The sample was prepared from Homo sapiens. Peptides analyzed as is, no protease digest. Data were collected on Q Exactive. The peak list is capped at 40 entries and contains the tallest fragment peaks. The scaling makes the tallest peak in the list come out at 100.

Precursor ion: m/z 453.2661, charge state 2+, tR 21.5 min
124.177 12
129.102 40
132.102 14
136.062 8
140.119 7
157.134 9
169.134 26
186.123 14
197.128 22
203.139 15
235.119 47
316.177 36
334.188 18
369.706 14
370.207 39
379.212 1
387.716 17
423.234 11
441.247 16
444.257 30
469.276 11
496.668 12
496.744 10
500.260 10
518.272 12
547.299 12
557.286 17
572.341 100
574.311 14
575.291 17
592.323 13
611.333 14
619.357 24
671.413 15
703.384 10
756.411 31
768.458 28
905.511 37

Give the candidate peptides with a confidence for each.
HPVPSGKAL
Chance of being right: 99%

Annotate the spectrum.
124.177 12 ?
129.102 40 ?
132.102 14 y1
136.062 8 ?
140.119 7 ?
157.134 9 ?
169.134 26 internal PV-CO
186.123 14 internal GK
197.128 22 internal PV
203.139 15 y2
235.119 47 b2
316.177 36 b3-H2O
334.188 18 b3
369.706 14 ?
370.207 39 internal PSGK
379.212 1 ?
387.716 17 b8^2
423.234 11 ?
441.247 16 internal PSGKA
444.257 30 precursor-H2O^2
469.276 11 ?
496.668 12 ?
496.744 10 ?
500.260 10 b5-H2O
518.272 12 b5
547.299 12 a6
557.286 17 b6-H2O
572.341 100 y6
574.311 14 ?
575.291 17 b6
592.323 13 ?
611.333 14 ?
619.357 24 ?
671.413 15 y7
703.384 10 b7
756.411 31 b8-H2O
768.458 28 y8
905.511 37 ?

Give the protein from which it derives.
MHC class I polypeptide-related sequence B (MICB, Q29980), residues 293 to 301.

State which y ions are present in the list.
y1, y2, y6, y7 and y8.